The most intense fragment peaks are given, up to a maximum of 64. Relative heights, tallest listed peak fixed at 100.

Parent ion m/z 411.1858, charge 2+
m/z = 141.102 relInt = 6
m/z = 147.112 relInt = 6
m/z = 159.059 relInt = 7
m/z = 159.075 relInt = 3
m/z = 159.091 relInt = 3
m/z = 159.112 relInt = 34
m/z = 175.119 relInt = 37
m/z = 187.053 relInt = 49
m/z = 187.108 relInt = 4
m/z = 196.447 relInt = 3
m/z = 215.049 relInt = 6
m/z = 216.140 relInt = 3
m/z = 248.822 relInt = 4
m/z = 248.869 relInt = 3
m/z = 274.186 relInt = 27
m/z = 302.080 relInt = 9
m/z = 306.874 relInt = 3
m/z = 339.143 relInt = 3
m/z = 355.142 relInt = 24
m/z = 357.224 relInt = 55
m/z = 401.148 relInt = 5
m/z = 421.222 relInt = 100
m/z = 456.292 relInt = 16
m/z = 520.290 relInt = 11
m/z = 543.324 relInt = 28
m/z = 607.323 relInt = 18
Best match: C(pyrocam)ASVM(ox)VR - 75%
Explained peaks: 175.119 y1, 274.186 y2, 421.222 y3, 520.290 y4, 607.323 y5, 215.049 b2, 302.080 b3, 401.148 b4, 357.224 y3-CH4SO, 456.292 y4-CH4SO, 543.324 y5-CH4SO, 187.053 a2, 159.075 int(AS), 159.112 int(SV-CO), 187.108 int(SV)

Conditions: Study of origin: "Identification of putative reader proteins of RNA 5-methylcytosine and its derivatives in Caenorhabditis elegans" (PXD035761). organism=Caenorhabditis elegans. Conditions of this sample: material: whole worm lysate, RNA bait pulldown; time: gravid adult; medium: NGM plates with E. coli HB101. Cleaved with trypsin. The spectra were recorded on Q Exactive. Peaks come from MaxQuant's processed lists, in which most multiply charged fragments are given as 1+.